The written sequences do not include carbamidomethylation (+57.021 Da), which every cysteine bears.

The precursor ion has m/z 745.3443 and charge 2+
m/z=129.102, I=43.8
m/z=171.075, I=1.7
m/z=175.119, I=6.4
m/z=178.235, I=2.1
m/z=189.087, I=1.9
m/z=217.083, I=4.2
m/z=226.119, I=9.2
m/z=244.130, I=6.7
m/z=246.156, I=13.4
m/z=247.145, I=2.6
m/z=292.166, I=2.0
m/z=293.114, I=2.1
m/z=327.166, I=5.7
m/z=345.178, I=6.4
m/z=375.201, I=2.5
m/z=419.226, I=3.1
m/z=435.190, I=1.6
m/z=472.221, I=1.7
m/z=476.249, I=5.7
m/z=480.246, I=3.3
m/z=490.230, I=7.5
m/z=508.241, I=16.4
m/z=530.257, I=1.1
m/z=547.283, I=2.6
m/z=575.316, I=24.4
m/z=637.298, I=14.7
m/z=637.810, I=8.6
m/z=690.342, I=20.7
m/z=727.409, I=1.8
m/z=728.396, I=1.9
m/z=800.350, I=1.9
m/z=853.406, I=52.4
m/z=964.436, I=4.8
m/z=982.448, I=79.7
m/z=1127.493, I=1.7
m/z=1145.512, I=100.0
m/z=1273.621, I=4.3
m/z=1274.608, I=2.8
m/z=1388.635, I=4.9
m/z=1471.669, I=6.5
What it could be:
* TDKYEYDVTEAR [near certain, 99%]
Modified residues: none | Calculated monoisotopic mass: 1488.6733 Da | Backbone bonds with an ion: 11 of 11 | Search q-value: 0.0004 | Order not fixed by the main ion series: none
Matched peaks: y1 175.119, a2 189.087, b2 217.083, internal DK 244.130, y2 246.156, internal KY 292.166, internal YE 293.114, b3-H2O 327.166, b3 345.178, y3 375.201, y4 476.249, a4 480.246, b4-H2O 490.230, b4 508.241, y5 575.316, y6 690.342, b6 800.350, y7 853.406, y8-H2O 964.436, y8 982.448, y9-H2O 1127.493, y9 1145.512, y11 1388.635

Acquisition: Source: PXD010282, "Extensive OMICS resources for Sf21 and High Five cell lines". Species in the dataset: Spodoptera frugiperda and Trichoplusia ni. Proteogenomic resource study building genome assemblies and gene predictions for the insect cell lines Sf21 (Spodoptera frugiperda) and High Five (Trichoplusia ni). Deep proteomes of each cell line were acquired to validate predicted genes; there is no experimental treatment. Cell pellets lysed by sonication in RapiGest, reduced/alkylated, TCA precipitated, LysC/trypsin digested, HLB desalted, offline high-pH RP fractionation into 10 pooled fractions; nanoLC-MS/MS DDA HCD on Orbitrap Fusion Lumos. Experimental condition: strain: High Five; material: cells; extract: tryptic peptides, high pH reversed-phase prefractionated; method: MaxQuant Andromeda peak list, HCD FTMS. For digestion, trypsin was used. Peaks come from MaxQuant's processed lists, in which most multiply charged fragments are given as 1+.